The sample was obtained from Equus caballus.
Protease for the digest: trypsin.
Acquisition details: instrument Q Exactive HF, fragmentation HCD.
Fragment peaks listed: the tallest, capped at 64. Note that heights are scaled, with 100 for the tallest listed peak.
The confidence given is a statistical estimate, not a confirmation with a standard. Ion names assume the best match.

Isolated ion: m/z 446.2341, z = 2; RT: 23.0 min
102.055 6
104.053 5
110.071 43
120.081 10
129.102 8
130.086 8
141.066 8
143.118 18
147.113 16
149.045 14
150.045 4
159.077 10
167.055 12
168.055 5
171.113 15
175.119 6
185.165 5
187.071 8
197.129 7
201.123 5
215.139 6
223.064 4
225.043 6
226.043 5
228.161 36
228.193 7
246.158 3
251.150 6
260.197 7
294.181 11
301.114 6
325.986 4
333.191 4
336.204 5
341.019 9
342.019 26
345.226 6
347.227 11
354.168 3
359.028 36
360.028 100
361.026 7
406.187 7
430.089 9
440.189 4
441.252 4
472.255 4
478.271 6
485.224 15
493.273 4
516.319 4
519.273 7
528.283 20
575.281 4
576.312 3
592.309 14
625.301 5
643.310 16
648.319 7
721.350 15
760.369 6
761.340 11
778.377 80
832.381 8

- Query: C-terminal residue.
  Lysine, K.

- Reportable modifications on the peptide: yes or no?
  No.

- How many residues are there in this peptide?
  Its length is 8 residues.

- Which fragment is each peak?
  {"y1": 147.113, "y2": 260.197, "y3": 347.227, "y4": 478.271, "y5": 592.309, "y6": 721.350, "y7": 778.377, "b2": 171.113, "y1-18": 129.102, "y1-17": 130.086, "y5-17": 575.281, "y7-18": 760.369, "y7-17": 761.340, "a2": 143.118, "int(GEN)": 301.114, "imm E": 102.055, "imm M": 104.053}

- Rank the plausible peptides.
  LGENMSLK, 0.99

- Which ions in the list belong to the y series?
  y1, y2, y3, y4, y5, y6 and y7.